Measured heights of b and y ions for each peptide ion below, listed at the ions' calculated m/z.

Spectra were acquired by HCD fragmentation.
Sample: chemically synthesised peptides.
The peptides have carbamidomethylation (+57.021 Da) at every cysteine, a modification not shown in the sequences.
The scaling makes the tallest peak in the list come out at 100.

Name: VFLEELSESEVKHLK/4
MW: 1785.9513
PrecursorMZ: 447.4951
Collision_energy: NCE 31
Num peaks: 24
147.1128 28 y1
247.1441 34 b2
260.1969 12 y2
312.7132 5 y5++
352.8610 5 y9+++
360.2282 16 b3
377.2345 1 y6++
390.5557 2 y10+++
397.2558 19 y3
420.7505 32 y7++
485.2718 16 y8++
489.2708 13 b4
525.3508 11 y4
528.7878 100 y9++
563.3016 6 y14+++
585.3299 15 y10++
618.3134 6 b5
624.4191 13 y5
649.8512 3 y11++
714.3724 6 y12++
753.4617 7 y6
840.4938 25 y7
969.5364 3 y8
1056.5684 5 y9

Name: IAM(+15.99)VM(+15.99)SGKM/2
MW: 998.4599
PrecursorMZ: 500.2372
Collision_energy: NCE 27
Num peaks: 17
150.0583 14 y1
185.1284 48 b2
278.1533 5 y2
332.1638 27 b3
335.1747 8 y3
408.1766 25 y7++
422.2068 21 y4
425.7117 4 b8++
431.2323 9 b4
443.6952 35 y8++
569.2422 31 y5
578.2676 9 b5
668.3106 53 y6
722.3212 6 b7
815.3460 91 y7
850.4161 6 b8
886.3831 100 y8

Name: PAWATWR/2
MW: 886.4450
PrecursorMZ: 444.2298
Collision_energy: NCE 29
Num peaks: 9
169.0972 35 b2
175.1190 10 y1
355.1765 6 b3
361.1983 4 y2
426.2136 2 b4
462.2459 13 y3
533.2831 42 y4
719.3624 100 y5
790.3995 73 y6

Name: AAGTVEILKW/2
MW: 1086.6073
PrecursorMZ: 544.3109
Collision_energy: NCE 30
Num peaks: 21
143.0815 84 b2
200.1030 24 b3
205.0972 61 y1
301.1506 28 b4
333.1921 100 y2
394.2393 8 y6++
400.2191 5 b5
442.2660 1 b9++
446.2762 36 y3
473.2738 2 y8++
508.7924 1 y9++
529.2617 10 b6
559.3602 24 y4
642.3457 12 b7
688.4028 55 y5
755.4298 4 b8
787.4713 34 y6
883.5247 3 b9
888.5189 10 y7
945.5404 64 y8
1016.5775 10 y9